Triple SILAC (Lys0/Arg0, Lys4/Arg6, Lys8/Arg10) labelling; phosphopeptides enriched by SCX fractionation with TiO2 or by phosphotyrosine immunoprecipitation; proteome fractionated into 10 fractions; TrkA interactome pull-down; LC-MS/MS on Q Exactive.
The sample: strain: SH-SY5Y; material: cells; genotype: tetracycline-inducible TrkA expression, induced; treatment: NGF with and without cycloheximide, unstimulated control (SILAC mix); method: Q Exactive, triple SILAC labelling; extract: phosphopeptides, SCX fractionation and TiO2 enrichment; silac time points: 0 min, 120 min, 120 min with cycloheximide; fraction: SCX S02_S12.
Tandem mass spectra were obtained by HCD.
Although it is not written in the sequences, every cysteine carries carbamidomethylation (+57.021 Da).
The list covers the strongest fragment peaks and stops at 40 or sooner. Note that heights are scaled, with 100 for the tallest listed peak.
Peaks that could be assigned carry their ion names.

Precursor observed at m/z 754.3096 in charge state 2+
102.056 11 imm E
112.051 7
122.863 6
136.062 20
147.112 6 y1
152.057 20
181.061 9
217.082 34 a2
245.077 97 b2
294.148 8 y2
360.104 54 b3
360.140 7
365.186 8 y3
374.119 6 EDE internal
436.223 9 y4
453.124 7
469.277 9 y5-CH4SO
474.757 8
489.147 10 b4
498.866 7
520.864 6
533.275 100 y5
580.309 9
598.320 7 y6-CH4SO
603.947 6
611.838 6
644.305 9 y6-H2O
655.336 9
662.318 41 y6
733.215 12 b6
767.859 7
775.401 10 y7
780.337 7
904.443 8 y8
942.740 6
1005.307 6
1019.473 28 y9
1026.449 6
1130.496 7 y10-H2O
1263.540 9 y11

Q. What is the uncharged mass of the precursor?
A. Taking the proton mass 1.00728 off the m/z and then multiplying by 2 gives 1506.605 Da.

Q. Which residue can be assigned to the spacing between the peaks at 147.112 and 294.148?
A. The spacing comes out at 147.036. That corresponds to methionine (M) with oxidation, residue mass 147.035.

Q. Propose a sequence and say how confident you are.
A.
  DEDEDEIEPAAM[Oxidation]K, probability 99%

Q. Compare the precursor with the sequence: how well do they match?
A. The theoretical m/z is 754.3089, which gives an error of +1.0 ppm.

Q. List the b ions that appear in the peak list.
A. b2, b3, b4 and b6.

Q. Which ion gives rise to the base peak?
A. The peak at m/z 533.275 is the ion y5, which here means the last 5 residues (PAAMK), charge 1+.